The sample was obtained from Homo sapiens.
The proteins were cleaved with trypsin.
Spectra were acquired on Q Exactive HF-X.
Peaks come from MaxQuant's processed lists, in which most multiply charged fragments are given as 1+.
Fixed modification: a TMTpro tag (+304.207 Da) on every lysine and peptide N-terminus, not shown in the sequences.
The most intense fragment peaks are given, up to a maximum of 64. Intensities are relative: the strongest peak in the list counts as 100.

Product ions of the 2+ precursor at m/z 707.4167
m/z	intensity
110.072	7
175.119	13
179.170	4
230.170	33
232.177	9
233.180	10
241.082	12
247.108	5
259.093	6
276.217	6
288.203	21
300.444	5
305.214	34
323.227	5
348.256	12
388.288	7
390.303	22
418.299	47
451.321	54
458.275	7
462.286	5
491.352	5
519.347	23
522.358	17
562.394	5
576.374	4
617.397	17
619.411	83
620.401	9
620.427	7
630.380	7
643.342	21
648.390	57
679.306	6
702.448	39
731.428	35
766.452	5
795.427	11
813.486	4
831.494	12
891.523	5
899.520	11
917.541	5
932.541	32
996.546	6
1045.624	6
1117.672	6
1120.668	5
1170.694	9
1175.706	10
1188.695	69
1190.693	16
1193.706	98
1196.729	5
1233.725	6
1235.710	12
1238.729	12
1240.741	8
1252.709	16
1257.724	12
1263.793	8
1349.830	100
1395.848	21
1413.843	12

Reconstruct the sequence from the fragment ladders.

The precursor is at m/z 707.4167, its charge is 2+, and its neutral mass is 1412.819 Da.

y ions: C-terminus first, starting mass water plus a proton (19.018):
y1 451.321: +432.303 = K(+304.21)
y2 522.358: +71.037 = A
y3 619.411: +97.053 = P
y4 766.452: +147.041 = M(+15.99)
y6 996.546: +230.094 = a gap that may be E + T, or M + V (this step gives no order)
Intact peptide (MH+) less the final y ion: 417.28 = L/I with the terminal +304.21

Series: b; read from: N-terminus; start: a proton (1.007):
b1 418.299: +417.292 = L/I with the terminal +304.21
b2 519.347: +101.048 = T
b3 648.390: +129.043 = E
b4 795.427: +147.037 = M(+15.99)
MH+ minus water minus the last b ion: 600.39 = a gap (residues unknown)

LTEM(ox)PAK, calculated mass 1412.819 Da, is the peptide that was matched. The mass differences alone cannot distinguish L from I.

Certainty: 99%
Explained peaks:
305.214  whole tag
390.303  a1
418.299  b1
451.321  y1
491.352  a2
519.347  b2
522.358  y2
619.411  y3
620.401  a3
630.380  b3-H2O
648.390  b3
702.448  y4-CH4SO
731.428  b4-CH4SO
766.452  y4
795.427  b4
831.494  y5-CH4SO
899.520  b6-CH4SO
932.541  y6-CH4SO
996.546  y6